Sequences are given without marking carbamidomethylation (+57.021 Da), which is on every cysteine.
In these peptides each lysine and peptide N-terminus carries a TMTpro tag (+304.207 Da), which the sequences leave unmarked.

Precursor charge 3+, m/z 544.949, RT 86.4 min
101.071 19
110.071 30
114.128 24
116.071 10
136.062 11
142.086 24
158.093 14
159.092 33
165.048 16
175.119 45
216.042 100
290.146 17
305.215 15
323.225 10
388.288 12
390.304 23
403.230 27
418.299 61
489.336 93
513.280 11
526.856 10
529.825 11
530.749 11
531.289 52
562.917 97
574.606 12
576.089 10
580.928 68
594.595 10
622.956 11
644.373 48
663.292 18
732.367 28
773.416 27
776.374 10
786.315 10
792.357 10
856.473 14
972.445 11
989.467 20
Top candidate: LAY[+79.9663]QELQIDR
ID confidence: 99%
Formula: C63[13C]7H115N16[15N]2O24P
Calculated monoisotopic mass: 1631.8245 Da
Matched intensity: 56%
Bond coverage: 9 of 9
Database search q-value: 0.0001
Stretches of unproven order: none
Peaks accounted for:
- imm(Q), 101.071
- y_1-NH3, 158.093
- y_1, 175.119
- imm(Y(ph)), 216.042
- y_2, 290.146
- whole tag, 305.215
- a_1, 390.304
- y_3, 403.230
- b_1, 418.299
- b_2, 489.336
- y_4-H2O, 513.280
- y_4, 531.289
- y_5, 644.373
- b_3, 732.367
- y_6, 773.416
- b_5-NH3, 972.445
- b_5, 989.467

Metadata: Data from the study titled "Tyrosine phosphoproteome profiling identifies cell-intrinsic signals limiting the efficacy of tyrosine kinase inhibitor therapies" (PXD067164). Origin (species): Homo sapiens. Tyrosine phosphoproteome profiling of tyrosine kinase-driven non-small cell lung cancer cell lines that are tolerant or sensitive to genotype-matched kinase inhibitors (MET, ALK, EGFR), comparing basal and inhibitor-treated phosphotyrosine signaling. Each run is one TMTpro multiplex combining several cell lines and treatment conditions for one driver kinase. The sample: material: cultured cancer cells; medium: RPMI-1640 with 10% FBS; extract: phosphotyrosine peptide immunoprecipitation then Fe-NTA enrichment. Digestion: trypsin. The mass spectrometer used was Orbitrap Exploris 480, with HCD as the fragmentation method.